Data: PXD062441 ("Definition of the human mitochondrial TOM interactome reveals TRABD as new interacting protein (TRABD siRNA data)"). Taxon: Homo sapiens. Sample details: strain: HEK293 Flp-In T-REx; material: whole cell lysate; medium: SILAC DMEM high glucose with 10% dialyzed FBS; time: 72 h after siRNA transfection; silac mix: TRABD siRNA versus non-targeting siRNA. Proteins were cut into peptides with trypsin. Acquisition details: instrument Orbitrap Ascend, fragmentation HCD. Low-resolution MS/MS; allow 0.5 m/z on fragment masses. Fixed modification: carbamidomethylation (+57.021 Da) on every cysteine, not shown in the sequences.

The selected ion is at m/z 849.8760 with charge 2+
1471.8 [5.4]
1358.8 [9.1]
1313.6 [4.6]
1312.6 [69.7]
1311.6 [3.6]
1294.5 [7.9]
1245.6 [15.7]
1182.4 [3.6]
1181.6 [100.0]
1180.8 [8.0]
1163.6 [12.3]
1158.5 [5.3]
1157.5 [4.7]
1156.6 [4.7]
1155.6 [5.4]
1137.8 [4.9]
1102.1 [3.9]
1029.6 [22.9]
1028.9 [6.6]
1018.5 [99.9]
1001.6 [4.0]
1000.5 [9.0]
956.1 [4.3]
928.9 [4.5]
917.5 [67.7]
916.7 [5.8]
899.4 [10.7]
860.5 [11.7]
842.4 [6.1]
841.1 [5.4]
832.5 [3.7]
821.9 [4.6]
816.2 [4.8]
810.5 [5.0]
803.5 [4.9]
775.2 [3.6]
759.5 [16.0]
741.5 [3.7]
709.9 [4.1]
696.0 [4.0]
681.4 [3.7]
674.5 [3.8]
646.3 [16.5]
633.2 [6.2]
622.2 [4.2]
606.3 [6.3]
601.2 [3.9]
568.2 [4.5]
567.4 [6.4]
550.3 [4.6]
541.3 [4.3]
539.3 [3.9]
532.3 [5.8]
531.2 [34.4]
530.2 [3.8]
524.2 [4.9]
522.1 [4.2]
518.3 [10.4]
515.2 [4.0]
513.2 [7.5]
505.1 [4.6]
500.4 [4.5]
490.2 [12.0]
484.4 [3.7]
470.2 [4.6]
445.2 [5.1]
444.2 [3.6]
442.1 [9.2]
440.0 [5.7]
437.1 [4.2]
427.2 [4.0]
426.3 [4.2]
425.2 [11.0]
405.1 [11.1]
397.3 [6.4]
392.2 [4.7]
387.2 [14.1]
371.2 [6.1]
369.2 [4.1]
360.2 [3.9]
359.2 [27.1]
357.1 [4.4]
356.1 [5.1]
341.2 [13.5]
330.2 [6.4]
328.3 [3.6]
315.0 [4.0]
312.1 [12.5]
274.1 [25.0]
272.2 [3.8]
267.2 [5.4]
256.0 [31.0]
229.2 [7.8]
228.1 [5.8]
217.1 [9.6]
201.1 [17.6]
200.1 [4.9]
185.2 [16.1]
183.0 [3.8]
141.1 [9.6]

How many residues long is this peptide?
Peptide length = 14 residues.

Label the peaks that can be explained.
185.2 is y1 +R[Label:13C(6)15N(4)]; 371.2 is y2 +W; 531.2 is y3 +C; 646.3 is y4 +D; 759.5 is y5 +L; 860.5 is y6 +T; 917.5 is y7 +G; 1018.5 is y8 +T; 1181.6 is y9 +Y; 1312.6 is y10 +M; 274.1 is b3 +GTD; 387.2 is b4 +I; 518.3 is b5 +M; 681.4 is b6 +Y; 513.2 is y3-H2O; 741.5 is y5-H2O; 842.4 is y6-H2O; 899.4 is y7-H2O; 1000.5 is y8-H2O; 1163.6 is y9-H2O; 1294.5 is y10-H2O; 141.1 is b2-H2O; 256.0 is b3-H2O; 369.2 is b4-H2O; 500.4 is b5-H2O; 359.2 is a4; 490.2 is a5; 532.3 is y3 13C; 1001.6 is y8-H2O 13C; 1182.4 is y9 13C; 1313.6 is y10 13C

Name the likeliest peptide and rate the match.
{"GTDIMYTGTLDCWR[Label:13C(6)15N(4)]": 0.99}